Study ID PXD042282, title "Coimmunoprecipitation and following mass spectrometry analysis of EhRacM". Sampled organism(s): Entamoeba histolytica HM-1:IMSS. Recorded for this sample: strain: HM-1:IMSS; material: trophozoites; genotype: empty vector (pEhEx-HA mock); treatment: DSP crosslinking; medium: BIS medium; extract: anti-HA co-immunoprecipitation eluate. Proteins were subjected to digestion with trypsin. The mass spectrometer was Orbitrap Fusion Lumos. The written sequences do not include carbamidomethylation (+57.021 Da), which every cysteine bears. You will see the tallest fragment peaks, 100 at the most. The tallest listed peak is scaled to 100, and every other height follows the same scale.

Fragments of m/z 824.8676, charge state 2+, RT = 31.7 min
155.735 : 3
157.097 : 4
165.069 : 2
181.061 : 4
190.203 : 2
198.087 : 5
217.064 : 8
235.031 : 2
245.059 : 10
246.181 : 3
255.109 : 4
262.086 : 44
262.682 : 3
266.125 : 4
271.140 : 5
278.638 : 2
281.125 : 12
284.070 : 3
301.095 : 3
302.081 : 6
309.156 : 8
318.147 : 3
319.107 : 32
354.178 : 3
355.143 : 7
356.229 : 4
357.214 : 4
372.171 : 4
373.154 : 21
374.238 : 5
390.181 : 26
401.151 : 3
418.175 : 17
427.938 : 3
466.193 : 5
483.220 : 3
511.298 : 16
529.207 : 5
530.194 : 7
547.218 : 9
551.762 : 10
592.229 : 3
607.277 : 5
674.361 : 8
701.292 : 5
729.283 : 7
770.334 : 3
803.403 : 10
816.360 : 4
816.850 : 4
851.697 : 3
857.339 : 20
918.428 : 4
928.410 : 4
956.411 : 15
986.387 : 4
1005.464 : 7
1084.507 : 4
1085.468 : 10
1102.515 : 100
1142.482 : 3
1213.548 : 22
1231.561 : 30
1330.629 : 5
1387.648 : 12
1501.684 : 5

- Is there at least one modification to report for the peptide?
  Yes. On the peptide: oxidation on M1.

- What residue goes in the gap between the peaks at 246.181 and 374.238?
  Taking the difference yields 128.057, in agreement with glutamine (Q), residue mass 128.059.

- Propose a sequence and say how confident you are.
  M[+15.9949]NGVEPSDEYHQVK (99%)

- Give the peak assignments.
  157.097 -> internal GV | 198.087 -> b2-CH4SO | 245.059 -> b2-NH3 | 246.181 -> y2 | 255.109 -> b3-CH4SO | 262.086 -> b2 | 266.125 -> internal HQ | 271.140 -> internal NGV | 301.095 -> b3-H2O | 302.081 -> b3-NH3 | 319.107 -> b3 | 354.178 -> b4-CH4SO | 356.229 -> y3-H2O | 357.214 -> y3-NH3 | 374.238 -> y3 | 390.181 -> a4 | 401.151 -> b4-NH3 | 418.175 -> b4 | 483.220 -> b5-CH4SO | 511.298 -> y4 | 529.207 -> b5-H2O | 530.194 -> b5-NH3 | 547.218 -> b5 | 551.762 -> y9^2 | 592.229 -> internal PSDEY | 607.277 -> y10-H2O^2 | 674.361 -> y5 | 729.283 -> internal PSDEYH | 803.403 -> y6 | 816.360 -> parent-NH3^2 | 918.428 -> y7 | 1005.464 -> y8 | 1084.507 -> y9-H2O | 1102.515 -> y9 | 1213.548 -> y10-H2O | 1231.561 -> y10 | 1330.629 -> y11 | 1387.648 -> y12 | 1501.684 -> y13

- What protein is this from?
  Calponin homology domain protein, putative (EHI_199000, C4LWU6), residues 276 to 289.

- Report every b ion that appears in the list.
  b2, b3, b4 and b5.

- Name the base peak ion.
  The peak at m/z 1102.515 is the ion y9, which here means the last 9 residues (PSDEYHQVK), charge 1+.